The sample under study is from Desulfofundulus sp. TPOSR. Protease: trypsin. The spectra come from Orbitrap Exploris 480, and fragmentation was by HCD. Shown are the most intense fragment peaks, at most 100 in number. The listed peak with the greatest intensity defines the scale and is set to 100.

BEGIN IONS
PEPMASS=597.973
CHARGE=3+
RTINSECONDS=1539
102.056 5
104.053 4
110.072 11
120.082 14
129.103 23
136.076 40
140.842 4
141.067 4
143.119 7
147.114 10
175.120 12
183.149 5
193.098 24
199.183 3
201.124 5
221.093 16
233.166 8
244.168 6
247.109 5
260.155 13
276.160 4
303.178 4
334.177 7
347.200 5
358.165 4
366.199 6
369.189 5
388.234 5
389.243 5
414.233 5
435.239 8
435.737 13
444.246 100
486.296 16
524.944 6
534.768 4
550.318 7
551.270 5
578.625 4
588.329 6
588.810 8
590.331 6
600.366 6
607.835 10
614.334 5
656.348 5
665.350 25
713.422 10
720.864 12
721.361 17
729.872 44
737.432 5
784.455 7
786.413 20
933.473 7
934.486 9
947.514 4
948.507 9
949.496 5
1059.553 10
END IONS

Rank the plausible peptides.
GYIEDVIDPRDTRSR
Certainty: 99%

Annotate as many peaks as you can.
y1 (175.120), y4 2+ (260.155), y7 2+ (444.246), y10 2+ (607.835), y11 2+ (665.350), y12 2+ (729.872), y13 2+ (786.413), b2 (221.093), b3 (334.177), y7-H2O 2+ (435.239), y7-NH3 2+ (435.737), y11-H2O 2+ (656.348), y12-H2O 2+ (720.864), y12-NH3 2+ (721.361), a2 (193.098), internal IED (358.165), internal DPR (369.189), imm E (102.056), imm Y (136.076)